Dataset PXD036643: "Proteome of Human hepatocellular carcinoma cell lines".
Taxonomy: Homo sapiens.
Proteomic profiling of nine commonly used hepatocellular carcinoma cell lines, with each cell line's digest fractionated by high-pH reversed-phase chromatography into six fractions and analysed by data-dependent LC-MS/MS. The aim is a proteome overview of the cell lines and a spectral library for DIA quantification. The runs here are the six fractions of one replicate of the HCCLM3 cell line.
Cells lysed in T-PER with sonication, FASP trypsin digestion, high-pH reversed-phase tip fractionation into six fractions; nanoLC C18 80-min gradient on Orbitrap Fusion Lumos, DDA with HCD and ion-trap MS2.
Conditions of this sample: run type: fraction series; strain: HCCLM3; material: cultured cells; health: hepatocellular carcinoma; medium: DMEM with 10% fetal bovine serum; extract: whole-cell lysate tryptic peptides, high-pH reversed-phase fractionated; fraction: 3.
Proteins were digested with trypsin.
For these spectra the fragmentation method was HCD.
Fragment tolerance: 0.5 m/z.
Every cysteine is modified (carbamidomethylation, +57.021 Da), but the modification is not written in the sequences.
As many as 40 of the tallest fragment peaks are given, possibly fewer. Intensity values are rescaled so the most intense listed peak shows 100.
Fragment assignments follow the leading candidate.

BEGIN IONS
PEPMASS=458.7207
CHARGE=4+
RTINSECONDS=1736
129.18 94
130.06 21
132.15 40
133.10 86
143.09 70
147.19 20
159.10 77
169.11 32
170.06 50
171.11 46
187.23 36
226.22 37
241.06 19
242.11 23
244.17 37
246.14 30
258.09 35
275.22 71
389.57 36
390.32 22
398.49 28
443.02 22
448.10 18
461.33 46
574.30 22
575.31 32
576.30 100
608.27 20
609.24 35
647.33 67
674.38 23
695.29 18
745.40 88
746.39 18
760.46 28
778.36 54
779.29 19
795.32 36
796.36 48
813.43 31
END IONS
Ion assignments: 147.19: y1, 275.22: y2, 461.33: y4, 576.30: y5, 647.33: y6, 760.46: y7, 813.43: b7, 608.27: b5-NH3, 695.29: b6-NH3, 795.32: b7-H2O, 258.09: a2, 159.10: immonium W
Shortlist:
1. WVSHDSTVCLADADKK, 99%
Formula: C78H122N22O27S | Calculated mass: 1830.8570 Da | Intensity explained: 34% | Bond coverage: 7 of 15 | Protein match: Actin-related protein 2/3 complex subunit 1B (ARPC1B, O15143) | Residues: 219-234 | Taxon: Homo sapiens | Precursor neutral mass: 1830.854 Da | Specificity: one end was not made by the enzyme